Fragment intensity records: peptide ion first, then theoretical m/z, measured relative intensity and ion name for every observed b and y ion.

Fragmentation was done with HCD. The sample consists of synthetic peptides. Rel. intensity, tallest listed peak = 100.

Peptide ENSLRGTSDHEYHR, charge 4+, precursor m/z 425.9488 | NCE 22
175.119	4	y1
238.124	2	y3(2+)
244.093	2	b2
247.786	1	y5(3+)
286.128	1	y6(3+)
302.646	1	y4(2+)
312.178	2	y2
315.139	3	y7(3+)
348.821	2	y8(3+)
367.828	2	y9(3+)
371.175	11	y5(2+)
419.862	87	y10(3+)
428.688	5	y6(2+)
457.557	31	y11(3+)
472.204	40	y7(2+)
475.241	6	y3
486.568	100	y12(3+)
522.728	6	y8(2+)
524.582	23	y13(3+)
551.239	33	y9(2+)
604.284	6	y4

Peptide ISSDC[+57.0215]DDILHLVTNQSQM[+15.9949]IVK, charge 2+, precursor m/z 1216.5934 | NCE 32
147.113	68	y1
201.123	25	b2
246.181	59	y2
359.265	37	y3
506.301	20	y4
678.240	34	b6
721.391	22	y6
793.267	89	b7
906.351	59	b8
963.493	31	y8
1019.435	20	b9
1064.541	74	y9
1156.494	100	b10
1163.609	68	y10
1269.578	84	b11
1276.693	58	y11
1368.646	67	b12
1413.752	51	y12

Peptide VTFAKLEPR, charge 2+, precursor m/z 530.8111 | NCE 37
175.119	12	y1
201.123	16	b2
272.172	100	y2
321.700	11	y5(2+)
348.192	3	b3
357.219	13	y6(2+)
401.214	11	y3
419.229	3	b4
430.753	18	y7(2+)
443.755	1	b8(2+)
481.277	17	y8(2+)
514.298	45	y4
547.324	1	b5
642.393	41	y5
660.408	3	b6
713.430	52	y6
789.451	2	b7
860.499	35	y7
886.503	1	b8
961.547	9	y8

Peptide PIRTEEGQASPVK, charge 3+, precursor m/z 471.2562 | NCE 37
147.113	84	y1
172.121	2	y3(2+)
184.126	5	b3(2+)
211.144	8	b2
215.637	2	y4(2+)
234.650	4	b4(2+)
246.181	23	y2
299.171	24	b5(2+)
343.234	100	y3
363.693	21	b6(2+)
367.245	14	b3
392.203	16	b7(2+)
430.266	40	y4
456.233	41	b8(2+)
468.293	6	b4
491.751	15	b9(2+)
501.303	43	y5
523.262	1	y10(2+)
535.267	5	b10(2+)
583.794	2	b11(2+)
597.336	34	b5
601.312	15	y11(2+)
657.854	24	y12(2+)
686.383	17	y7
726.378	26	b6
783.400	36	b7
815.426	7	y8
911.458	19	b8
944.468	5	y9
982.495	6	b9
1045.516	1	y10
1069.527	7	b10

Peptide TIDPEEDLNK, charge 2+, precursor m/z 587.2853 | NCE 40
147.113	46	y1
215.139	100	b2
261.156	73	y2
330.166	38	b3
374.240	47	y3
422.706	41	y7(2+)
480.219	3	y8(2+)
489.267	48	y4
556.261	35	b5
618.309	45	y5
747.352	31	y6
844.405	96	y7
959.432	30	y8

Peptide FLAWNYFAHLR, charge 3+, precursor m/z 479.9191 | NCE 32
175.119	18	y1
213.135	2	y3(2+)
248.653	2	y4(2+)
261.160	35	b2
288.203	14	y2
322.187	4	y5(2+)
332.197	4	b3
403.719	8	y6(2+)
425.262	24	y3
460.741	15	y7(2+)
496.299	57	y4
553.780	17	y8(2+)
589.299	22	y9(2+)
632.319	4	b5
643.367	74	y5
645.841	4	y10(2+)
795.382	1	b6
806.431	60	y6
920.474	100	y7
1106.553	6	y8
1177.590	1	y9